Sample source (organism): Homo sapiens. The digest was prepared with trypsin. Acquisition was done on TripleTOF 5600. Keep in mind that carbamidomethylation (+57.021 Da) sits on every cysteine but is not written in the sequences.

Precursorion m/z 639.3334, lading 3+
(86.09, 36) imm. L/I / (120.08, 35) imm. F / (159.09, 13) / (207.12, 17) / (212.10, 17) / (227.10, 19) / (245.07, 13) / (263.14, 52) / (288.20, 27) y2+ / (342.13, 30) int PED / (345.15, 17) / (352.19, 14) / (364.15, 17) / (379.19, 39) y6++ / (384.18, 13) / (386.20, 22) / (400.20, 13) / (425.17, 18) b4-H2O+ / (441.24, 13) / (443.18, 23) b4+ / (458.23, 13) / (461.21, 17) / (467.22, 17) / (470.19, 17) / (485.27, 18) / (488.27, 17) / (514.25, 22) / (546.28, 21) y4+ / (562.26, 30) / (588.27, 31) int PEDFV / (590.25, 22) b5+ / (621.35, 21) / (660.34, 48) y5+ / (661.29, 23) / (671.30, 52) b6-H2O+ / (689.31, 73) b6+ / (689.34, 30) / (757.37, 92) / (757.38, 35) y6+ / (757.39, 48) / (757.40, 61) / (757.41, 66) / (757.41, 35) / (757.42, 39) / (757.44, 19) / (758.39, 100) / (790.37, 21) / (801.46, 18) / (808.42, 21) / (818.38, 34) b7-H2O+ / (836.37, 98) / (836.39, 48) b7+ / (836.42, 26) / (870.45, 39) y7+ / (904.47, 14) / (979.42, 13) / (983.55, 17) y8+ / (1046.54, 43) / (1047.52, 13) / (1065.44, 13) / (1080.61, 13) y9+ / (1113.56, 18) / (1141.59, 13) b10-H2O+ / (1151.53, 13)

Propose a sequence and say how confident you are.
TPEDFVFPLLPNEELR - near certain

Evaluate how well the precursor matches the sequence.
By calculation the m/z is 639.3315, which means an error of +2.9 ppm.

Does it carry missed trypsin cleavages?
Zero missed sites.